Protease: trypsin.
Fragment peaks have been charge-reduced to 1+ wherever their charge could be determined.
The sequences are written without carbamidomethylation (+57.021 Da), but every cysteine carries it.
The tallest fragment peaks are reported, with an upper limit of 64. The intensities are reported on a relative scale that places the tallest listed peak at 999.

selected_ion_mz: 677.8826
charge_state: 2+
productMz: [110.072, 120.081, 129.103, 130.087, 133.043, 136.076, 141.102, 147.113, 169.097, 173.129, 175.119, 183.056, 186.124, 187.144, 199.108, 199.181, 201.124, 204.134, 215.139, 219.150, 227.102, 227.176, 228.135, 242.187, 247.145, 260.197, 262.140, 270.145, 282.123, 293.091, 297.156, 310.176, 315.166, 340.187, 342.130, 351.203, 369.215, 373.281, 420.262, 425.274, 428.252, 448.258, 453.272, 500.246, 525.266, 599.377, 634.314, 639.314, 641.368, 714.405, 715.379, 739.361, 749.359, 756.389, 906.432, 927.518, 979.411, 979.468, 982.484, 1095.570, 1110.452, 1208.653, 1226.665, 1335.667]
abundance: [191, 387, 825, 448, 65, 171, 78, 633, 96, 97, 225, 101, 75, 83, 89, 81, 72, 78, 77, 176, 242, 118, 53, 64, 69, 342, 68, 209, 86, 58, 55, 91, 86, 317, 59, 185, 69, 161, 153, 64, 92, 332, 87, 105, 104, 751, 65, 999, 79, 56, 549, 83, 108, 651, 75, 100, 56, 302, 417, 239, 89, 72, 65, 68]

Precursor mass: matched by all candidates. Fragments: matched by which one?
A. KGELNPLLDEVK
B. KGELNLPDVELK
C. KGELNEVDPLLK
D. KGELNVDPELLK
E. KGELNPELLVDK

Candidate D. b and y ions that find a matching peak: 7 for A, 9 for B, 11 for C, 15 for D and 8 for E.

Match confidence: very strong, 99%
Fragment matches:
y1 147.113
y2 260.197
y3 373.281
y5 599.377
y6 714.405
y8 927.518
y11 1226.665
b2 186.124
b3 315.166
b4 428.252
b6 641.368
b7 756.389
b9 982.484
b10 1095.570
b11 1208.653
y1-H2O 129.103
y1-NH3 130.087
y2-H2O 242.187
b2-NH3 169.097
b3-H2O 297.156
b5-NH3 525.266
b7-NH3 739.361
int. PEL 340.187
int. DPE 342.130
int. PELL 453.272